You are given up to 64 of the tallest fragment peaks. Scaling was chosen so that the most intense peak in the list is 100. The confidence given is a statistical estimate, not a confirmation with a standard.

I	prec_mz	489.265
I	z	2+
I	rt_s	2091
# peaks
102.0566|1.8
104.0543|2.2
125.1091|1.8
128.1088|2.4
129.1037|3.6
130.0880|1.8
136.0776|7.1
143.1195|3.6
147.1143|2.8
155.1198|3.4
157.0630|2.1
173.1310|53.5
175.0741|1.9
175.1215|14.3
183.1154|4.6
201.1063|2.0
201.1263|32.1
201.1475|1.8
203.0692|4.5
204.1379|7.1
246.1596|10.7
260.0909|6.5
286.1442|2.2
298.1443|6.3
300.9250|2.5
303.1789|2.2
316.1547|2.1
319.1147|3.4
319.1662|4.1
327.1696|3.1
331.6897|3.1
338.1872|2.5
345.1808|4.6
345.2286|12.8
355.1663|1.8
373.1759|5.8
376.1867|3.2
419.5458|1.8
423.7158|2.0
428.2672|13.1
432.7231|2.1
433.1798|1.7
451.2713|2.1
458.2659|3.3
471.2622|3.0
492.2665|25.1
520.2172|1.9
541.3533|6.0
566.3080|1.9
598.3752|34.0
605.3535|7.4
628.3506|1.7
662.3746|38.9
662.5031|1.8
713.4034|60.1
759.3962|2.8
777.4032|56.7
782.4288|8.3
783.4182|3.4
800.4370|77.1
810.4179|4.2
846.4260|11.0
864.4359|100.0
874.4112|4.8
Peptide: ISDGLM(+15.99)VAR (prob. 0.99)
Modifications: oxidation on M6 | Chemical formula: C40H72N12O14S | Calculated monoisotopic mass: 976.5012 Da | Cleavages seen: 8 of 8 | Measured neutral mass: 976.515 Da | Stretches of unproven order: none
Marked peaks: 104.05 imm. M, 173.13 a2, 175.07 int(SD-28), 175.12 y1, 183.12 b2-18, 201.13 b2, 203.07 int(SD), 246.16 y2, 260.09 int(SDG), 286.14 int(DGL), 298.14 b3-18, 303.18 y5^2+, 316.15 b3, 331.69 y6^2+, 345.18 a4, 345.23 y3, 355.17 b4-18, 373.18 b4, 423.72 y8-18^2+, 428.27 y4-64, 432.72 y8^2+, 433.18 int(DGLM(+15.99)), 492.27 y4, 541.35 y5-64, 598.38 y6-64, 605.35 y5, 662.37 y6, 713.40 y7-64, 759.40 y7-18, 777.40 y7, 800.44 y8-64, 846.43 y8-18, 864.44 y8

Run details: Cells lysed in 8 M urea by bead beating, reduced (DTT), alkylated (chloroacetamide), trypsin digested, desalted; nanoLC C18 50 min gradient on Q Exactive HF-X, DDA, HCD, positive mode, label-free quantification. The sample: material: bacterial cells; medium: meat simulation medium; time: exponential growth phase. Digested with trypsin. Spectra were recorded on Q Exactive HF-X using HCD fragmentation.